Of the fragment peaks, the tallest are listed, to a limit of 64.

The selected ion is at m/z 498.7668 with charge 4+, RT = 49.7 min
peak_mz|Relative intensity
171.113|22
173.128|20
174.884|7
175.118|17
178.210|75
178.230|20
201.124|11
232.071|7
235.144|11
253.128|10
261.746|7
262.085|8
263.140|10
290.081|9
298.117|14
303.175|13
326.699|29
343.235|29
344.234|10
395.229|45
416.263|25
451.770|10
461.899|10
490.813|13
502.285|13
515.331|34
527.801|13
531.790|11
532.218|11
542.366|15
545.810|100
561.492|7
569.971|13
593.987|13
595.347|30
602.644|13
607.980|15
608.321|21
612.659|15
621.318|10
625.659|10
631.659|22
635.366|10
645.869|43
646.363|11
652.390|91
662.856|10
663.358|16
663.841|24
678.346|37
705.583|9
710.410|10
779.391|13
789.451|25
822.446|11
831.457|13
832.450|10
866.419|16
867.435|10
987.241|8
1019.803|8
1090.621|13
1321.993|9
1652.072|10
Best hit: VAC[Carbamidomethyl]EK[GG]TVSTLHHVLQR (confidence 99%)
Modifications: carbamidomethylation on C3 and a diglycine remnant of ubiquitin on K5 | Chemical formula: C84H142N28O26S | Calculated mass: 1991.0371 Da | Share of listed intensity explained: 52% | Bond coverage: 13 of 15 | Taxon: Homo sapiens | Stretches of unproven order: E4-K5, S8-T9
Peak assignments: y_1 = 175.118; y_2 = 303.175; y_3 = 416.263; y_4 = 515.331; y_5 = 652.390; y_5^2 = 326.699; y_6 = 789.451; y_6^2 = 395.229; y_7^2 = 451.770; y_9 = 1090.621; y_9^2 = 545.810; y_10^2 = 595.347; y_11^2 = 645.869; y_13^2 = 831.457; y_14^3 = 607.980; y_15^3 = 631.659; b_2 = 171.113; y_5-NH3 = 635.366; y_13-H2O^2 = 822.446; internal TV-CO = 173.128; internal TV = 201.124; internal C[Carbamidomethyl]E-CO = 262.085; internal C[Carbamidomethyl]E = 290.081; internal C[Carbamidomethyl]EK[GG] = 532.218

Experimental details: In terms of species, the sample is from Homo sapiens. Recorded for this sample: strain: HEK293T; material: cells; genotype: mysterin ATPase mutant (K2426A/K2775A) overexpression; extract: K-ε-GG ubiquitin remnant peptide enrichment. The digest was prepared with trypsin. Note that the data were acquired on Orbitrap Fusion Lumos with HCD fragmentation.